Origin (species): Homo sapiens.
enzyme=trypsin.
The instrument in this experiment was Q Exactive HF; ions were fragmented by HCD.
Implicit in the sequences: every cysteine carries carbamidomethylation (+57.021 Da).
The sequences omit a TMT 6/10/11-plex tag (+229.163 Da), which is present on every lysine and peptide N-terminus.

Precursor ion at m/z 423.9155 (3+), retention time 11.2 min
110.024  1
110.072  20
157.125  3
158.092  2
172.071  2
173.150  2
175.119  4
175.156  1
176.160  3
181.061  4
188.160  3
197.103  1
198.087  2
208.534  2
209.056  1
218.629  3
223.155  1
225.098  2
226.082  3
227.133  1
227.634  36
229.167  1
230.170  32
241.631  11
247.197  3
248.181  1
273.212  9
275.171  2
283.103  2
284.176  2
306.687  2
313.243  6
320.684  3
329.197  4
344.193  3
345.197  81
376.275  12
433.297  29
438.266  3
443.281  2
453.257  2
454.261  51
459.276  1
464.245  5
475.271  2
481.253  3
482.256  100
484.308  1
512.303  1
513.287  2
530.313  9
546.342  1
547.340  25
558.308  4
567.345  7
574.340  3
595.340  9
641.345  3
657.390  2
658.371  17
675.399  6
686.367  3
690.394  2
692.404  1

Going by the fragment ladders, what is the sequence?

At charge 3+, a precursor m/z of 423.9155 gives a neutral mass of 1268.725 Da.

Starting from water plus a proton (19.018), the y series reads from the C-terminus:
y1 376.275: +357.257 = K(+229.16)
y2 433.297: +57.022 = G
y3 547.340: +114.043 = N
y4 675.399: +128.059 = Q
Between the last y ion and the whole peptide (MH+): 594.33 = a gap, not read here

The b ions, taken from the N-terminus, build up from a proton (1.007):
b1 345.197: +344.190 = D with the terminal +229.16
b2 482.256: +137.059 = H
b3 595.340: +113.084 = L/I

For the matched peptide, DHIQNGK, the calculated mass is 1268.724 Da. Telling L from I takes more than these masses.

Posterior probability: 99%
Peak annotations: 376.28 y1 | 433.30 y2 | 547.34 y3 | 675.40 y4 | 345.20 b1 | 482.26 b2 | 241.63 b2++ | 595.34 b3 | 530.31 y3-NH3 | 657.39 y4-H2O | 658.37 y4-NH3 | 464.25 b2-H2O | 454.26 a2 | 567.35 a3 | 172.07 NG internal | 110.07 immonium H | 230.17 cleaved tag